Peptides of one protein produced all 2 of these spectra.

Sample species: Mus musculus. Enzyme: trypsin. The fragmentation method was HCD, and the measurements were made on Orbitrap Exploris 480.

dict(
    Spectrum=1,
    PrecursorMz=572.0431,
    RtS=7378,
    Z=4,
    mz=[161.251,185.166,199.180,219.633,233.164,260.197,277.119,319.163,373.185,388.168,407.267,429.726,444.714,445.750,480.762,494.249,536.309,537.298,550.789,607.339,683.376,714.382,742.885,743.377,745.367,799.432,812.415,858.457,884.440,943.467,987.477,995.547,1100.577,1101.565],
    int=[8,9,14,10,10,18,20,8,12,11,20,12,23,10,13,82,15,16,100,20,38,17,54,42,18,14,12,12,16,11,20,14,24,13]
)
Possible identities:
1. VLHEEHIELLMEEFEFLK, probability 99%
Peak assignments: {"a2": 185.166, "y2": 260.197, "internal-EF": 277.119, "b6^2": 373.185, "y3": 407.267, "b7^2": 429.726, "b8^2": 494.249, "y4": 536.309, "b9^2": 550.789, "b10^2": 607.339, "y5": 683.376, "b6": 745.367, "y6": 812.415, "b7": 858.457, "b8": 987.477, "b9": 1100.577}

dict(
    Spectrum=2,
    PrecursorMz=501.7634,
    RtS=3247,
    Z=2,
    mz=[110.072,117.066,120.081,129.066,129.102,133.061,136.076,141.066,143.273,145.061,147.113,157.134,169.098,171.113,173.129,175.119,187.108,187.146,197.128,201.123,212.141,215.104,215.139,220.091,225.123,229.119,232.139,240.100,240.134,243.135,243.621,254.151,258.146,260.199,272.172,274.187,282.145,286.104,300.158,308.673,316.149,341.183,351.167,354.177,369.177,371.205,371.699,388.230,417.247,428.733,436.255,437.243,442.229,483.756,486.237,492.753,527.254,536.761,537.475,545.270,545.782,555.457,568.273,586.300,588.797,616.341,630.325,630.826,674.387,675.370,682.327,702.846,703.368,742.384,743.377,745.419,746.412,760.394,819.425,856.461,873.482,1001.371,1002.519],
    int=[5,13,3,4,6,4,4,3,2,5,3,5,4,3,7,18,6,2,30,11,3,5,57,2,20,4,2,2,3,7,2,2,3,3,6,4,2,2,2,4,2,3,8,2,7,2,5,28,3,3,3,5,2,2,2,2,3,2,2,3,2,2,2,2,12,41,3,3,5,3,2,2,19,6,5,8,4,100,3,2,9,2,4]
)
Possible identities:
1. ELGSLDNVR, probability 99%
Peak assignments: {"internal-GS-CO": 117.066, "internal-GS": 145.061, "internal-LG": 171.113, "internal-SL-CO": 173.129, "y1": 175.119, "internal-SL": 201.123, "a2": 215.139, "b2-H2O": 225.123, "internal-LD": 229.119, "internal-LGS-H2O": 240.134, "b2": 243.135, "y4-NH3^2": 243.621, "internal-LGS": 258.146, "y2": 274.187, "b3-H2O": 282.145, "b3": 300.158, "y5^2": 308.673, "internal-SLD": 316.149, "b4-H2O": 369.177, "y3-NH3": 371.205, "y7-H2O^2": 371.699, "y3": 388.230, "y8-NH3^2": 428.733, "y8^2": 437.243, "internal-LDNV": 442.229, "y5": 616.341, "y6": 703.368, "y7-H2O": 742.384, "y7": 760.394, "y8": 873.482}
Likely also present: VDLSSEQAEKLER, 3+, precursor 501.93. Ions: b2 215.104, y3 417.247, y5 674.387, y6 745.419, y8 1002.519

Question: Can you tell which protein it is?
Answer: Biliverdin reductase A (Blvra, Q9CY64).

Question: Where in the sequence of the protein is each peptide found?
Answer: ELGSLDNVR (46-54), VLHEEHIELLMEEFEFLK (119-136).

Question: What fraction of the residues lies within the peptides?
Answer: 9% (27 of 295 residues).